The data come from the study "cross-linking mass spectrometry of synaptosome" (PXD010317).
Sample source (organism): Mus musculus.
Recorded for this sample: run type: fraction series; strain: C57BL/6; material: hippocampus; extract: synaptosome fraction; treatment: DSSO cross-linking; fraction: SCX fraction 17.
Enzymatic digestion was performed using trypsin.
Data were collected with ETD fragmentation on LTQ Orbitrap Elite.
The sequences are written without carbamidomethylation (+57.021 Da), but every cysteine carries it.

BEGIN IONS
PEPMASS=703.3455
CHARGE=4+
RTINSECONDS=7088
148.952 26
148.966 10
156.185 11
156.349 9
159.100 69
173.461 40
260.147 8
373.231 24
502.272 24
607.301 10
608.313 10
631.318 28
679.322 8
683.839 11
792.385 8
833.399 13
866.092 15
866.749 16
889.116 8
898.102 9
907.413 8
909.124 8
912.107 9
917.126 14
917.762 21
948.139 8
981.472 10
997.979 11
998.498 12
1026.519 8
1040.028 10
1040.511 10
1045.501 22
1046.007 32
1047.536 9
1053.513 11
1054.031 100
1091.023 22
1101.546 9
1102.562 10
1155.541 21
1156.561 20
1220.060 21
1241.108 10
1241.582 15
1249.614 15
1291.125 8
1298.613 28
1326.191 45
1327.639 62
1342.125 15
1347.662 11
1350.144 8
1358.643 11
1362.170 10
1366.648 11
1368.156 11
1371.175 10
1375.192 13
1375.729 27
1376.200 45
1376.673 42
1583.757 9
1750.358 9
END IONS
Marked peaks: z(1) +R = 159.100 | z(2) +T = 260.147 | z(3) +L = 373.231 | z(4) +E = 502.272 | z(5) +E = 631.318 | z(11)²⁺ = 679.322 | z(15)²⁺ = 907.413 | z(17)²⁺ +EF = 1045.501 | c(8) = 998.498 | c(11) +EGN = 1298.613 | c(13) +RE = 1583.757 | c(13)²⁺ = 792.385 | c(17)²⁺ = 997.979 | c(18)²⁺ +W = 1091.023 | c(19)²⁺ +E = 1155.541 | c(20)²⁺ +E = 1220.060 | z(11)+H = 1358.643 | z(17)²⁺ 13C = 1046.007
Proposed peptide: ISEYIVEFEGNREEPGKWEELTR
ID confidence: strong, 90%
Could also be: -
Elemental formula: C125H188N32O42
Explained intensity: 31%
Cleavages seen: 11 of 22
From protein: Neural cell adhesion molecule L1-like protein (Chl1, P70232)
Precursor neutral mass: 2809.353 Da
Residues the ladder does not order: I1-V6, E7-F8, E9-N11, E14-K17